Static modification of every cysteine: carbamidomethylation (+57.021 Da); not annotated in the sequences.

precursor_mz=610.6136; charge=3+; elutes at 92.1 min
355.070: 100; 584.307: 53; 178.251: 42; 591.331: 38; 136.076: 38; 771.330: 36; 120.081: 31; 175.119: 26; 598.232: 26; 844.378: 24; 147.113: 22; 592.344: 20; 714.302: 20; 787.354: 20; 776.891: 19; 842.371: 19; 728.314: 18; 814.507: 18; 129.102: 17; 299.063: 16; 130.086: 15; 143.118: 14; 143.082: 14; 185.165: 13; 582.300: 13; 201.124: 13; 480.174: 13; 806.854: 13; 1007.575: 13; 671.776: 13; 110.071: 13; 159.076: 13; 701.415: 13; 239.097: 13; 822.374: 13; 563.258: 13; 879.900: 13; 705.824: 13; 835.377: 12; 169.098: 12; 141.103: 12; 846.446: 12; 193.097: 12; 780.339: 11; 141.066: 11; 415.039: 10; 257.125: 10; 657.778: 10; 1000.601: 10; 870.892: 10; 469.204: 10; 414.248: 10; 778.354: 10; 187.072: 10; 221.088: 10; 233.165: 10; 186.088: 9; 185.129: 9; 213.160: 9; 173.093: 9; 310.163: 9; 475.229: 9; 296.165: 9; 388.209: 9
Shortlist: {"AANYYSTGTVEFLLDK plus a calcium ion in place of two protons (+37.947 Da), site not determined": "unlikely, 30%"}
Matched peaks:
147.113 y1
705.824 y12^2
787.354 y13^2
844.378 y14^2
563.258 y14^3
879.900 y15^2
143.082 b2
257.125 b3
771.330 b7
129.102 y1-H2O
130.086 y1-NH3
778.354 y13-H2O^2
835.377 y14-H2O^2
870.892 y15-H2O^2
120.081 Imm-F
136.076 Imm-Y

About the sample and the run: Organism: Moorella thermoacetica ATCC 39073. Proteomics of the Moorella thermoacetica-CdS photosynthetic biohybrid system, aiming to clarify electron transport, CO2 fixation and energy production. Sample conditions: strain: ATCC 39073. enzyme=trypsin. Run on Orbitrap Fusion Lumos, fragmented with HCD.